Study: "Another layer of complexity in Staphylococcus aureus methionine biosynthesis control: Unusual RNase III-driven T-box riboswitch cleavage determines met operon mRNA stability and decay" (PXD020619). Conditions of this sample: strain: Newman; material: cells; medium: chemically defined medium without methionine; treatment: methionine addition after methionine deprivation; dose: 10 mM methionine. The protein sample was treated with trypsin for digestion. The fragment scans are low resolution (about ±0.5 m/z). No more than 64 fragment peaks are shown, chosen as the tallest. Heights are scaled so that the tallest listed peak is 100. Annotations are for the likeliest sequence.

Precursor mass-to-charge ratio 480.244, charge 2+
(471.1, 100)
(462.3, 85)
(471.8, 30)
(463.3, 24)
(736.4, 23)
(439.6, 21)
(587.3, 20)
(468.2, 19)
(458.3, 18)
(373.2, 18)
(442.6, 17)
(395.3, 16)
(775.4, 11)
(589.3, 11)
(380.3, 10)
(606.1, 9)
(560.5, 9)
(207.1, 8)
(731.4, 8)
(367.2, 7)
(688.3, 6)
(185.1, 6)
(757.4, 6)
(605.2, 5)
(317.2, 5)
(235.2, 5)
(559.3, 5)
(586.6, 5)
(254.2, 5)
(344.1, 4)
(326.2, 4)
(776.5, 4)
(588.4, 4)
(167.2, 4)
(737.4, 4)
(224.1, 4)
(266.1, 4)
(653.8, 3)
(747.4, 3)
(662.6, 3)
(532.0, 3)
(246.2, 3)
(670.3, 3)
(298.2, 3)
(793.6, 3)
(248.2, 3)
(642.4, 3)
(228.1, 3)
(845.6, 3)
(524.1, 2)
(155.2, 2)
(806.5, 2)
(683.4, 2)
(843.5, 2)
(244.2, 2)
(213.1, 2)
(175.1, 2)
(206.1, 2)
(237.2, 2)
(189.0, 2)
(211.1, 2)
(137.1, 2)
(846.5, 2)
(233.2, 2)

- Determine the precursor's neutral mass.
  A neutral mass of 958.473 Da follows from (m/z − 1.00728) × 2.

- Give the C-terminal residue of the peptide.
  Arginine, i.e. R.

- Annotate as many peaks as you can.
  y1 +R[Label:13C(6)15N(4)] = 185.1, y3 +TS = 373.2, y5 +SE = 589.3, y6 +F = 736.4, b2 +GR[Label:13C(6)15N(4)] = 224.1, b4 +FS = 458.3, b5 +E = 587.3, b6 +T = 688.3, b7 +S = 775.4, y1-H2O = 167.2, y2-H2O = 254.2, b2-NH3 = 207.1, b6-H2O = 670.3, b7-H2O = 757.4, a5 = 559.3, a7 = 747.4, parent-H2O++ = 471.1, b5 isotope = 588.4, y6 isotope = 737.4, b7 isotope = 776.5

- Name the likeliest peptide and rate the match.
  GR[Label:13C(6)15N(4)]FSETSR[Label:13C(6)15N(4)]
Estimated probability: 99%

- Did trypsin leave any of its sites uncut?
  No.